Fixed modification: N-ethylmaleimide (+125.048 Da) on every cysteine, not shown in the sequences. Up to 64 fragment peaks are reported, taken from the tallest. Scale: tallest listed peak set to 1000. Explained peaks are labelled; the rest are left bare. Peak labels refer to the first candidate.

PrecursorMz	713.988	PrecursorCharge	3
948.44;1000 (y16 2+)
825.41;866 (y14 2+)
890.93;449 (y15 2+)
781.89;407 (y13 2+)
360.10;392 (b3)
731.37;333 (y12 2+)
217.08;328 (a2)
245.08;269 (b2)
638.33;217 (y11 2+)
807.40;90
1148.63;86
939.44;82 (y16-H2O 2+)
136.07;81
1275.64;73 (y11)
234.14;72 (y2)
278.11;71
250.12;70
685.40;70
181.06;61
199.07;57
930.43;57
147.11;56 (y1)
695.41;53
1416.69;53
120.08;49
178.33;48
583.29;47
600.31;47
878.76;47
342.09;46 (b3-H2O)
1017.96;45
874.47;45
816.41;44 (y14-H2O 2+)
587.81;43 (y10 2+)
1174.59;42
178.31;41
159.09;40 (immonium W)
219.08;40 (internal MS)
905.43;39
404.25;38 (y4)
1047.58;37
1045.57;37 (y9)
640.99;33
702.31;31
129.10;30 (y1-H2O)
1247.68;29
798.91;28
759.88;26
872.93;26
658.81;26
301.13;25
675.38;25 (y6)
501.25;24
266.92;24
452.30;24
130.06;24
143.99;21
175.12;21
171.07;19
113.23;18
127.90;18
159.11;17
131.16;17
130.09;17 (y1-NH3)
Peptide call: DEDMSTWTEEQLRDAVSK [99%]
Formula: C88H138N24O36S | Monoisotopic mass: 2138.9426 Da | Matched intensity: 74% | Precursor neutral mass: 2138.942 Da

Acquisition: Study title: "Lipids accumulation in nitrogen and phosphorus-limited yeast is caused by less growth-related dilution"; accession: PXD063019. The study's record names Yarrowia lipolytica and Rhodotorula toruloides. Recorded for this sample: strain: IFO0880; material: cells; method: label-free data-dependent acquisition, Orbitrap Fusion Lumos. Peptides were produced with trypsin as the protease. The fragmentation method was HCD.